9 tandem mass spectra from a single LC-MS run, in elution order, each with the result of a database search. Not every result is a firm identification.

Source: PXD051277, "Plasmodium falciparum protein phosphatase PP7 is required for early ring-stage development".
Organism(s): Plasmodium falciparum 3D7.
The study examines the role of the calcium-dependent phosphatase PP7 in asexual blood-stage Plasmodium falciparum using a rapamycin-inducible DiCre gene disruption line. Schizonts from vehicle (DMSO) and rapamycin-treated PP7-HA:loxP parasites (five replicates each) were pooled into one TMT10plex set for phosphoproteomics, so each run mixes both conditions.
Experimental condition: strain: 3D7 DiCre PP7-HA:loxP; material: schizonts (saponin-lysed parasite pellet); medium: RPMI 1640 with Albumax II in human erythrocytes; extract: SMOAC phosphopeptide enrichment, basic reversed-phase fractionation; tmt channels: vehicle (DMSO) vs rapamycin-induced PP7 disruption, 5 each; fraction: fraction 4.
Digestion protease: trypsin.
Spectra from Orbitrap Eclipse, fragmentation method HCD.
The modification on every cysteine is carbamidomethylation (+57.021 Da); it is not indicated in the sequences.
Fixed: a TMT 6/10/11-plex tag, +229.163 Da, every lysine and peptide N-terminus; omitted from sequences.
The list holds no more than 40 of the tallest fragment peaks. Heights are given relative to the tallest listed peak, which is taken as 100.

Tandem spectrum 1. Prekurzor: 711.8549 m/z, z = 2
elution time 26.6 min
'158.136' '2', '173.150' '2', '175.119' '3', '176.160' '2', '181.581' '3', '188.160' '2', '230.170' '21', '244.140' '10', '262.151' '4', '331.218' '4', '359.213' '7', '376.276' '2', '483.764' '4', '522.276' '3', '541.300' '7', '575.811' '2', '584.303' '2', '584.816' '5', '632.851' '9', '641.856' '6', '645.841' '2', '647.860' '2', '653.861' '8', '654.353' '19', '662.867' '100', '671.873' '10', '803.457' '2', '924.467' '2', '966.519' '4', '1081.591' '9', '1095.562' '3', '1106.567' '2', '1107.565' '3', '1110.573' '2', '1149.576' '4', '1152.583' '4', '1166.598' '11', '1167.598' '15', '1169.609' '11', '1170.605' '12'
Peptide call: EYSKDS[Phospho]R [secure, 98%]
Explained intensity: 54%
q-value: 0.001
Fragment matches:
'158.136' '2' [n/a], '173.150' '2' [n/a], '175.119' '3' [y1], '176.160' '2' [n/a], '181.581' '3' [n/a], '188.160' '2' [n/a], '230.170' '21' [cleaved tag], '244.140' '10' [y2-98], '262.151' '4' [n/a], '331.218' '4' [a1], '359.213' '7' [b1], '376.276' '2' [n/a], '483.764' '4' [y6-98^2+], '522.276' '3' [b2], '541.300' '7' [b5^2+], '575.811' '2' [b6-98^2+], '584.303' '2' [n/a], '584.816' '5' [n/a], '632.851' '9' [n/a], '641.856' '6' [n/a], '645.841' '2' [n/a], '647.860' '2' [n/a], '653.861' '8' [n/a], '654.353' '19' [n/a], '662.867' '100' [prec-98^2+], '671.873' '10' [n/a], '803.457' '2' [y5-98], '924.467' '2' [n/a], '966.519' '4' [y6-98], '1081.591' '9' [b5], '1095.562' '3' [n/a], '1106.567' '2' [n/a], '1107.565' '3' [n/a], '1110.573' '2' [n/a], '1149.576' '4' [n/a], '1152.583' '4' [n/a], '1166.598' '11' [n/a], '1167.598' '15' [n/a], '1169.609' '11' [n/a], '1170.605' '12' [n/a]

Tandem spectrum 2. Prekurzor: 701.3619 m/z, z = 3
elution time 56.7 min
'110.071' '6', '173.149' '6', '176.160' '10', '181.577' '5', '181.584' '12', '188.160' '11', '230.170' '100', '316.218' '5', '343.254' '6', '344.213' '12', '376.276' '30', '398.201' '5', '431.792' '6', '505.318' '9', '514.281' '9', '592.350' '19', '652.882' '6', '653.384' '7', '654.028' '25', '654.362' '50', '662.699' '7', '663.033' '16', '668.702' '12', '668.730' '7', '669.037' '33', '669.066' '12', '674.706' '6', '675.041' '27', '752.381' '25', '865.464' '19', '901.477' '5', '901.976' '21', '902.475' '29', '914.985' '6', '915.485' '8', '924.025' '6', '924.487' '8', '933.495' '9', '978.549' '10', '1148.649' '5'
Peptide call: NTS[Phospho]GERAVIICSEK [favoured, 65%] or NT[Phospho]SGERAVIICSEK [outside chance, 35%]
These differ only in where the modification sits.
Fragment matches for the first candidate:
'110.071' '6' [n/a], '173.149' '6' [n/a], '176.160' '10' [n/a], '181.577' '5' [n/a], '181.584' '12' [n/a], '188.160' '11' [n/a], '230.170' '100' [cleaved tag], '316.218' '5' [a1], '343.254' '6' [n/a], '344.213' '12' [b1], '376.276' '30' [y1], '398.201' '5' [n/a], '431.792' '6' [n/a], '505.318' '9' [y2], '514.281' '9' [b3-98], '592.350' '19' [y3], '652.882' '6' [y9^2+], '653.384' '7' [y9^2+ 13C], '654.028' '25' [n/a], '654.362' '50' [n/a], '662.699' '7' [n/a], '663.033' '16' [n/a], '668.702' '12' [prec-98^3+], '668.730' '7' [n/a], '669.037' '33' [n/a], '669.066' '12' [n/a], '674.706' '6' [n/a], '675.041' '27' [n/a], '752.381' '25' [y4], '865.464' '19' [y5], '901.477' '5' [n/a], '901.976' '21' [n/a], '902.475' '29' [n/a], '914.985' '6' [n/a], '915.485' '8' [n/a], '924.025' '6' [n/a], '924.487' '8' [n/a], '933.495' '9' [n/a], '978.549' '10' [y6], '1148.649' '5' [y8]

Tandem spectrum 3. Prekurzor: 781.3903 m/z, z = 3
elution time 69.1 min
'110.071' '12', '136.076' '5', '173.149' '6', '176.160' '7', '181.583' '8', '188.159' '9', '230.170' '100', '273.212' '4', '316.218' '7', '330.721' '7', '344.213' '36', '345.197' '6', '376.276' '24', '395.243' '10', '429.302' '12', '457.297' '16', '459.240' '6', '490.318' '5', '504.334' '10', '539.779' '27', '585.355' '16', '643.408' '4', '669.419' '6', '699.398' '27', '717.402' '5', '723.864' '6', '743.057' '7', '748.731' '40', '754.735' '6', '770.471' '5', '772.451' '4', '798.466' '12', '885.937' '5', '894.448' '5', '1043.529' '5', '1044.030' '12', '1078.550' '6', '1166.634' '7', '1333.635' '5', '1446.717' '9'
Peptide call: NIQNVLS[Phospho]ADCEERQK [secure, 99%]
Explained intensity: 78%
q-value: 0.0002
Fragment matches:
'110.071' '12' [n/a], '136.076' '5' [n/a], '173.149' '6' [n/a], '176.160' '7' [n/a], '181.583' '8' [n/a], '188.159' '9' [n/a], '230.170' '100' [cleaved tag], '273.212' '4' [n/a], '316.218' '7' [a1], '330.721' '7' [y3^2+], '344.213' '36' [b1], '345.197' '6' [n/a], '376.276' '24' [y1], '395.243' '10' [y4^2+], '429.302' '12' [a2], '457.297' '16' [b2], '459.240' '6' [n/a], '490.318' '5' [n/a], '504.334' '10' [y2], '539.779' '27' [y6^2+], '585.355' '16' [b3], '643.408' '4' [y3-17], '669.419' '6' [n/a], '699.398' '27' [b4], '717.402' '5' [n/a], '723.864' '6' [y10-98^2+], '743.057' '7' [n/a], '748.731' '40' [prec-98^3+], '754.735' '6' [n/a], '770.471' '5' [a5], '772.451' '4' [y4-17], '798.466' '12' [b5], '885.937' '5' [n/a], '894.448' '5' [y13-98^2+], '1043.529' '5' [n/a], '1044.030' '12' [n/a], '1078.550' '6' [b7], '1166.634' '7' [b9-98], '1333.635' '5' [y9-98], '1446.717' '9' [y10-98]

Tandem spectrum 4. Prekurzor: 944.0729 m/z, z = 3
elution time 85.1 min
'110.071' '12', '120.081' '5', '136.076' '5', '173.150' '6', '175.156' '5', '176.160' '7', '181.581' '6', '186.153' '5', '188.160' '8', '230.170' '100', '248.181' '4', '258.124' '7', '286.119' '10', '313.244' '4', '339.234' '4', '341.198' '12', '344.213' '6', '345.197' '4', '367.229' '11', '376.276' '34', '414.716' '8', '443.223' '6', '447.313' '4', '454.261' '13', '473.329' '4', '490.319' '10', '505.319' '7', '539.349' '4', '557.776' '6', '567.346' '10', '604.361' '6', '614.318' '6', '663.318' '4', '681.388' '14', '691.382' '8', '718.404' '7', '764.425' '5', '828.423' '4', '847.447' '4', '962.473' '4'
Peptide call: HSINM[Oxidation]S[Phospho]TLS[Phospho]SFEEDENNNK [outside chance, 20%] or HSINM[Oxidation]S[Phospho]TLSS[Phospho]FEEDENNNK [outside chance, 20%] or HSINM[Oxidation]ST[Phospho]LS[Phospho]SFEEDENNNK [outside chance, 15%] or HSINM[Oxidation]STLS[Phospho]S[Phospho]FEEDENNNK [outside chance, 15%]
These differ only in where the modification sits.
Fragment matches for the first candidate:
'110.071' '12' [imm(H)], '120.081' '5' [imm(F)], '136.076' '5' [n/a], '173.150' '6' [n/a], '175.156' '5' [n/a], '176.160' '7' [n/a], '181.581' '6' [n/a], '186.153' '5' [n/a], '188.160' '8' [n/a], '230.170' '100' [cleaved tag], '248.181' '4' [n/a], '258.124' '7' [n/a], '286.119' '10' [n/a], '313.244' '4' [n/a], '339.234' '4' [a1], '341.198' '12' [b4^2+], '344.213' '6' [n/a], '345.197' '4' [n/a], '367.229' '11' [b1], '376.276' '34' [y1], '414.716' '8' [b5^2+], '443.223' '6' [n/a], '447.313' '4' [n/a], '454.261' '13' [b2], '473.329' '4' [n/a], '490.319' '10' [y2], '505.319' '7' [n/a], '539.349' '4' [a3], '557.776' '6' [n/a], '567.346' '10' [b3], '604.361' '6' [y3], '614.318' '6' [n/a], '663.318' '4' [n/a], '681.388' '14' [b4], '691.382' '8' [n/a], '718.404' '7' [y4], '764.425' '5' [b5-64], '828.423' '4' [b5], '847.447' '4' [y5], '962.473' '4' [y6]

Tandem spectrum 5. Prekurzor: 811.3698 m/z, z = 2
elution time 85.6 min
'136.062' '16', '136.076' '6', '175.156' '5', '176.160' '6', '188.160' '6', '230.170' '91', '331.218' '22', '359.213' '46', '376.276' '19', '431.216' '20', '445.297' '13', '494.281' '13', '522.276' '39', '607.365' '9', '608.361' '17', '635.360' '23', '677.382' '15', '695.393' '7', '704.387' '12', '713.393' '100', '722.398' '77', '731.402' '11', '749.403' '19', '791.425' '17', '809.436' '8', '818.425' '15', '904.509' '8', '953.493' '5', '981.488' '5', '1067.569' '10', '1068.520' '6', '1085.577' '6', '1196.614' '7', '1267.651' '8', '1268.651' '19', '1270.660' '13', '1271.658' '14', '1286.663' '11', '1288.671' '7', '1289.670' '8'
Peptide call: EYLNS[Phospho]YS[Phospho]K [secure, 99%]
Explained intensity: 44%
Fragment matches:
'136.062' '16' [n/a], '136.076' '6' [imm(Y)], '175.156' '5' [n/a], '176.160' '6' [n/a], '188.160' '6' [n/a], '230.170' '91' [cleaved tag], '331.218' '22' [a1], '359.213' '46' [b1], '376.276' '19' [y1], '431.216' '20' [n/a], '445.297' '13' [y2-98], '494.281' '13' [a2], '522.276' '39' [b2], '607.365' '9' [a3], '608.361' '17' [y3-98], '635.360' '23' [b3], '677.382' '15' [n/a], '695.393' '7' [n/a], '704.387' '12' [n/a], '713.393' '100' [n/a], '722.398' '77' [n/a], '731.402' '11' [n/a], '749.403' '19' [b4], '791.425' '17' [n/a], '809.436' '8' [n/a], '818.425' '15' [b5-98], '904.509' '8' [n/a], '953.493' '5' [n/a], '981.488' '5' [b6-98], '1067.569' '10' [n/a], '1068.520' '6' [n/a], '1085.577' '6' [n/a], '1196.614' '7' [n/a], '1267.651' '8' [n/a], '1268.651' '19' [n/a], '1270.660' '13' [n/a], '1271.658' '14' [n/a], '1286.663' '11' [n/a], '1288.671' '7' [n/a], '1289.670' '8' [n/a]

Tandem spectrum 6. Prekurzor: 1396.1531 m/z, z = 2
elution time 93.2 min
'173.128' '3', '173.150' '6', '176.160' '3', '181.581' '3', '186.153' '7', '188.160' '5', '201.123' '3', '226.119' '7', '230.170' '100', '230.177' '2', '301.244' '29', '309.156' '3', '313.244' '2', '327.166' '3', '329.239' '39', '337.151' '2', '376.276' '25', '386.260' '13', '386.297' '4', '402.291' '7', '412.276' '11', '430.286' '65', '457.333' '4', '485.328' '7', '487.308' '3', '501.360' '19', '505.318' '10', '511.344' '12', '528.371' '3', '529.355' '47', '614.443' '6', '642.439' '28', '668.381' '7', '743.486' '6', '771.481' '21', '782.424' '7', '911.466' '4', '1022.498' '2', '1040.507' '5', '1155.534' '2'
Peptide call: VTVLEPQTENS[Phospho]EDEENYEK [uncertain, 60%] or VTVLEPQT[Phospho]ENSEDEENYEK [uncertain, 40%]
These differ only in where the modification sits.
Fragment matches for the first candidate:
'173.128' '3' [internal-TV-28], '173.150' '6' [n/a], '176.160' '3' [n/a], '181.581' '3' [n/a], '186.153' '7' [n/a], '188.160' '5' [n/a], '201.123' '3' [internal-TV], '226.119' '7' [internal-PQ], '230.170' '100' [cleaved tag], '230.177' '2' [n/a], '301.244' '29' [a1], '309.156' '3' [internal-PQT-18], '313.244' '2' [n/a], '327.166' '3' [internal-PQT], '329.239' '39' [b1], '337.151' '2' [n/a], '376.276' '25' [y1], '386.260' '13' [n/a], '386.297' '4' [n/a], '402.291' '7' [a2], '412.276' '11' [b2-18], '430.286' '65' [b2], '457.333' '4' [n/a], '485.328' '7' [n/a], '487.308' '3' [y2-18], '501.360' '19' [a3], '505.318' '10' [y2], '511.344' '12' [b3-18], '528.371' '3' [n/a], '529.355' '47' [b3], '614.443' '6' [a4], '642.439' '28' [b4], '668.381' '7' [y3], '743.486' '6' [a5], '771.481' '21' [b5], '782.424' '7' [y4], '911.466' '4' [y5], '1022.498' '2' [y6-18], '1040.507' '5' [y6], '1155.534' '2' [y7]

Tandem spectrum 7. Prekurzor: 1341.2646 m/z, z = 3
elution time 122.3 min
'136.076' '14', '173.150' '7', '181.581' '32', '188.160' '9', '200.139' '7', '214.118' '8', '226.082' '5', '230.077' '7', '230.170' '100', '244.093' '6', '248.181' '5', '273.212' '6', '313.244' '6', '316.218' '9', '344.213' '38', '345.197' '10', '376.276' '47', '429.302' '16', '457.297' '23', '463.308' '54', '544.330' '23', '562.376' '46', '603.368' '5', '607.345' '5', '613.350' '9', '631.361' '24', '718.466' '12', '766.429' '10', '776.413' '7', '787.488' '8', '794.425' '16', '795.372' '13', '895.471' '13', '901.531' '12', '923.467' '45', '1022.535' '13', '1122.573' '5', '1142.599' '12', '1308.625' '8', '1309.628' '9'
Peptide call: NISSYEVGNDYSNNDNENVVNLGS[Phospho]DNS[Phospho]GVVSK [uncertain, 40%] or NISSYEVGNDYS[Phospho]NNDNENVVNLGSDNS[Phospho]GVVSK [outside chance, 30%] or NISSYEVGNDY[Phospho]SNNDNENVVNLGSDNS[Phospho]GVVSK [outside chance, 25%]
These differ only in where the modification sits.
Fragment matches for the first candidate:
'136.076' '14' [imm(Y)], '173.150' '7' [n/a], '181.581' '32' [n/a], '188.160' '9' [n/a], '200.139' '7' [n/a], '214.118' '8' [internal-NV], '226.082' '5' [internal-NE-18], '230.077' '7' [internal-ND], '230.170' '100' [cleaved tag], '244.093' '6' [internal-NE], '248.181' '5' [n/a], '273.212' '6' [n/a], '313.244' '6' [n/a], '316.218' '9' [a1], '344.213' '38' [b1], '345.197' '10' [n/a], '376.276' '47' [y1], '429.302' '16' [a2], '457.297' '23' [b2], '463.308' '54' [y2], '544.330' '23' [b3], '562.376' '46' [y3], '603.368' '5' [a4], '607.345' '5' [n/a], '613.350' '9' [b4-18], '631.361' '24' [b4], '718.466' '12' [y5], '766.429' '10' [a5], '776.413' '7' [b5-18], '787.488' '8' [y6-98], '794.425' '16' [b5], '795.372' '13' [n/a], '895.471' '13' [a6], '901.531' '12' [y7-98], '923.467' '45' [b6], '1022.535' '13' [b7], '1122.573' '5' [n/a], '1142.599' '12' [n/a], '1308.625' '8' [b10], '1309.628' '9' [b10 13C]

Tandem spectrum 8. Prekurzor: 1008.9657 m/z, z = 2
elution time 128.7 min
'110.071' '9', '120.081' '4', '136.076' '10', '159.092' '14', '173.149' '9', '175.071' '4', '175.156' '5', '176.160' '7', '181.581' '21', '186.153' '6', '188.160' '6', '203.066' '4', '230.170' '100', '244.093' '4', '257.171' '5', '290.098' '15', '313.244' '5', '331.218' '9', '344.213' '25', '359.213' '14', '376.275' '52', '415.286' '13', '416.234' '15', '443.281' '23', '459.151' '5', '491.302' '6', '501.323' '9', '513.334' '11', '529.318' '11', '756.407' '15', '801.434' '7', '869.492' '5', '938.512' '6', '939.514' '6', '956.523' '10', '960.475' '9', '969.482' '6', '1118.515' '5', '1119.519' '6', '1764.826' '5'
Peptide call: EGLFS[Phospho]EEDYFDK [secure, 99%]
Explained intensity: 48%
Fragment matches:
'110.071' '9' [n/a], '120.081' '4' [imm(F)], '136.076' '10' [imm(Y)], '159.092' '14' [n/a], '173.149' '9' [n/a], '175.071' '4' [n/a], '175.156' '5' [n/a], '176.160' '7' [n/a], '181.581' '21' [n/a], '186.153' '6' [n/a], '188.160' '6' [n/a], '203.066' '4' [n/a], '230.170' '100' [cleaved tag], '244.093' '4' [n/a], '257.171' '5' [n/a], '290.098' '15' [n/a], '313.244' '5' [n/a], '331.218' '9' [a1], '344.213' '25' [n/a], '359.213' '14' [b1], '376.275' '52' [y1], '415.286' '13' [n/a], '416.234' '15' [b2], '443.281' '23' [n/a], '459.151' '5' [n/a], '491.302' '6' [y2], '501.323' '9' [a3], '513.334' '11' [n/a], '529.318' '11' [b3], '756.407' '15' [n/a], '801.434' '7' [y4], '869.492' '5' [n/a], '938.512' '6' [n/a], '939.514' '6' [n/a], '956.523' '10' [n/a], '960.475' '9' [n/a], '969.482' '6' [n/a], '1118.515' '5' [b8-98], '1119.519' '6' [n/a], '1764.826' '5' [n/a]

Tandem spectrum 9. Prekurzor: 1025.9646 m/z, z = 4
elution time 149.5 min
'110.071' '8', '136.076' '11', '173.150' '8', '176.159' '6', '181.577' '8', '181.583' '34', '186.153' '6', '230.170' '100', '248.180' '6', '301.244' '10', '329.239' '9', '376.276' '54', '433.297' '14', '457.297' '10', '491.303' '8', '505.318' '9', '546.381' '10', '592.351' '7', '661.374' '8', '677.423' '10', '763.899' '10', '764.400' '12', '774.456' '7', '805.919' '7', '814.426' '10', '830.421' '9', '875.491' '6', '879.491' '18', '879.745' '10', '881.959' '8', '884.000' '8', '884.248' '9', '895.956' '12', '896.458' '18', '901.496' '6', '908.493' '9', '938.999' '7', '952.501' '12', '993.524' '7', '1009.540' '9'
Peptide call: QHVNTIREGFDTYILIDDDNDNDT[Phospho]DIS[Phospho]TDK [probable, 85%]
Explained intensity: 54%
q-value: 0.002
Fragment matches:
'110.071' '8' [imm(H)], '136.076' '11' [imm(Y)], '173.150' '8' [n/a], '176.159' '6' [n/a], '181.577' '8' [n/a], '181.583' '34' [n/a], '186.153' '6' [n/a], '230.170' '100' [cleaved tag], '248.180' '6' [n/a], '301.244' '10' [n/a], '329.239' '9' [n/a], '376.276' '54' [y1], '433.297' '14' [n/a], '457.297' '10' [n/a], '491.303' '8' [y2], '505.318' '9' [n/a], '546.381' '10' [n/a], '592.351' '7' [y3], '661.374' '8' [y4-98], '677.423' '10' [n/a], '763.899' '10' [b11^2+], '764.400' '12' [b11^2+ 13C], '774.456' '7' [y5-98], '805.919' '7' [b12-17^2+], '814.426' '10' [b12^2+], '830.421' '9' [n/a], '875.491' '6' [n/a], '879.491' '18' [n/a], '879.745' '10' [n/a], '881.959' '8' [n/a], '884.000' '8' [n/a], '884.248' '9' [n/a], '895.956' '12' [b13^2+], '896.458' '18' [b13^2+ 13C], '901.496' '6' [n/a], '908.493' '9' [n/a], '938.999' '7' [n/a], '952.501' '12' [b14^2+], '993.524' '7' [n/a], '1009.540' '9' [n/a]